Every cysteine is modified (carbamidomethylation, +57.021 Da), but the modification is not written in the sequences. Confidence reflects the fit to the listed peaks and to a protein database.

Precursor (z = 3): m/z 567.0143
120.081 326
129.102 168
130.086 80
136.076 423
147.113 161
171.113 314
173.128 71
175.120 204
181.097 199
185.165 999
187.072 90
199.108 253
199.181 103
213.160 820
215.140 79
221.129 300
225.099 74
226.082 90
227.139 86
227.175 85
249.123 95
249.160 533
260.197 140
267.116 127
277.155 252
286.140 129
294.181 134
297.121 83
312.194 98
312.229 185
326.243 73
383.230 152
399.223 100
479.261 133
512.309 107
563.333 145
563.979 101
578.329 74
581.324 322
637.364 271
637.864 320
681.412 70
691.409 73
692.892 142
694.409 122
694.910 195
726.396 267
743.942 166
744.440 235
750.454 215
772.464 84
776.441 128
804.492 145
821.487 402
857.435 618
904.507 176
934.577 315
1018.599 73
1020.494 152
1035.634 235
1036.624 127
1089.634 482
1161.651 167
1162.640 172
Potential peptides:
1) LVVLIGSLGAHLHELK (high, 99%)
PTMs: none
Molecular formula: C79H135N21O20
Calculated mass: 1698.0192 Da
Precursor error: +1.1 ppm
Matched intensity: 34%
Cleavages seen: 8 of 15
Organism: Mus musculus
Observed mass: 1698.021 Da
Stretches of unproven order: L1-V2, G6-L8, G9-A10, H11-E14
Labelled peaks: {"185.165": "a2", "213.160": "b2", "581.324": "y11++", "637.864": "y12++", "744.440": "y14++ isotope", "694.910": "y13++ isotope", "312.229": "b3", "904.507": "y8", "129.102": "y1-H2O", "1161.651": "y11", "743.942": "y14++", "147.113": "y1", "260.197": "y2", "776.441": "y6", "694.409": "y13++", "130.086": "y1-NH3", "326.243": "internal VLI"}

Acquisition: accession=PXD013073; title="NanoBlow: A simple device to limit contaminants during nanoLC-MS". Sample source (organism): Mus musculus. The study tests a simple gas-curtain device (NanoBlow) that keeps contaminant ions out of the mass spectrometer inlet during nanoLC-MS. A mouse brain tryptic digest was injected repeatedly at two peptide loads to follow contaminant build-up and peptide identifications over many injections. The sample: material: brain tryptic digest; dose: 100 ng peptide injected. Cleavage enzyme: trypsin. Measured on Q Exactive (HCD).